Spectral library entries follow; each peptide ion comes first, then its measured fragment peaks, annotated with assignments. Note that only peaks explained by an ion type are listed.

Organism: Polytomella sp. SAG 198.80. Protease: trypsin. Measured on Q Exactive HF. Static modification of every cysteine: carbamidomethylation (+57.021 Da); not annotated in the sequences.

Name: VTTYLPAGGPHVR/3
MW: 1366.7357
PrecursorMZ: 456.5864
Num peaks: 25
136.076 3 imm(Y)
141.102 2 internal-PA-28
169.097 2 internal-PA
173.129 3 a2
175.120 2 y1
201.123 2 b2
211.144 2 internal-LP
237.123 8 internal-TY-28
265.119 4 internal-TY
282.182 1 internal-LPA
284.163 1 b3-18
311.675 1 y6^2+
347.195 2 y7^2+
348.156 3 internal-TTY-18
366.168 1 internal-TTY
395.719 21 y8^2+
452.263 2 y9^2+
508.298 5 y4
517.249 2 internal-PAGGPH
565.322 2 y5
622.342 30 y6
693.379 32 y7
773.403 11 y8-17
790.431 100 y8
903.520 4 y9
How sure: 0.99

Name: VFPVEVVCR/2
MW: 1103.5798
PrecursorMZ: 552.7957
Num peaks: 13
120.080 9 imm(F)
169.133 7 internal-PV-28
175.118 4 y1
197.127 7 internal-PV
219.149 6 a2
326.171 5 internal-PVE
417.190 2 y3-17
429.727 7 y7^2+
434.214 3 y3
533.289 23 y4
662.326 83 y5
761.395 48 y6
858.445 100 y7
How sure: 0.99

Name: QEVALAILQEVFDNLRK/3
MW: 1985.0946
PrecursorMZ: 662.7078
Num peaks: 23
101.071 2 a1
102.055 1 imm(E)
120.081 14 imm(F)
129.102 6 y1-18
130.086 2 y1-17
147.113 4 y1
157.134 4 internal-AL-28
171.113 3 internal-VA
185.128 3 internal-AL
227.173 3 internal-IL
230.114 6 a2
242.151 4 internal-LQ
258.108 9 b2
340.151 13 b3-17
411.185 12 b4-17
530.339 19 y4
594.323 33 b6-18
707.404 20 b7-18
792.430 81 y6
891.496 58 y7
1020.538 62 y8
1148.606 89 y9
1261.670 100 y10
How sure: 0.99

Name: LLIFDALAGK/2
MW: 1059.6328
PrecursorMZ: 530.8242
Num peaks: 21
120.081 16 imm(F)
129.102 5 y1-18
130.087 2 y1-17
147.113 3 y1
199.180 31 a2
204.135 5 y2
227.175 19 b2
233.165 4 internal-IF-28
261.157 3 internal-IF
263.102 4 internal-FD
275.171 18 y3
300.157 6 internal-DAL
334.139 13 internal-FDA
371.192 6 internal-DALA
376.188 8 internal-IFD
388.257 6 y4
447.225 21 internal-IFDA
459.291 11 y5
574.314 20 y6
721.387 100 y7
834.477 73 y8
How sure: 0.99